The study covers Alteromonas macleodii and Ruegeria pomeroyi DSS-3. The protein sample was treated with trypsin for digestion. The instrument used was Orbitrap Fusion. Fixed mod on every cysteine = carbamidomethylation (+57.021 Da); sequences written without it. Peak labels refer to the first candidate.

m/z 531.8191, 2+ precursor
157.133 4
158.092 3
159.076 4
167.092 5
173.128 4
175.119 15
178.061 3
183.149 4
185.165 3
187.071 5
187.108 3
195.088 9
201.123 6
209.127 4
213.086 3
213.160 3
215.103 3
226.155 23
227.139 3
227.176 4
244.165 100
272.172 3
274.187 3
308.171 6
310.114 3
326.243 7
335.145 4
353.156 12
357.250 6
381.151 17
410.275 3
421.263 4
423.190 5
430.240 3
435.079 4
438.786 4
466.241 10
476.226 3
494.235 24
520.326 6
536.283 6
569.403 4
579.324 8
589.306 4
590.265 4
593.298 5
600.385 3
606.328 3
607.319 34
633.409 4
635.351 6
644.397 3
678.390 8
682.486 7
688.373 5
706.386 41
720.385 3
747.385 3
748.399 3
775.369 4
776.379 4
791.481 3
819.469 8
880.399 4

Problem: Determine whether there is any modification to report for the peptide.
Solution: None to report.

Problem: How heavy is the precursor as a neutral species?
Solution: 1061.624 Da [(m/z − 1.00728) × 2].

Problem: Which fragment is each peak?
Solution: y2 (244.165), y3 (357.250), y5 (569.403), y6 (682.486), y7++ (410.275), y8++ (438.786), b2 (187.071), b4 (381.151), b5 (494.235), b6 (607.319), b7 (706.386), b8 (819.469), y2-H2O (226.155), y2-NH3 (227.139), b5-H2O (476.226), b6-H2O (589.306), b7-H2O (688.373), a2 (159.076), a4 (353.156), a5 (466.241), a6 (579.324), a7 (678.390), a8 (791.481), internal-GH-CO (167.092), internal-LV-CO (185.165), internal-GH (195.088), internal-LV (213.160), internal-LL (227.176), internal-GHL (308.171), internal-DGH (310.114), internal-LLV (326.243)

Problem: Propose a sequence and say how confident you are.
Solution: ADGHLLVIPK - 99%

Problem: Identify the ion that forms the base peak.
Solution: Ion y2 is the peak at m/z 244.165: the last 2 residues (PK), charge 1+.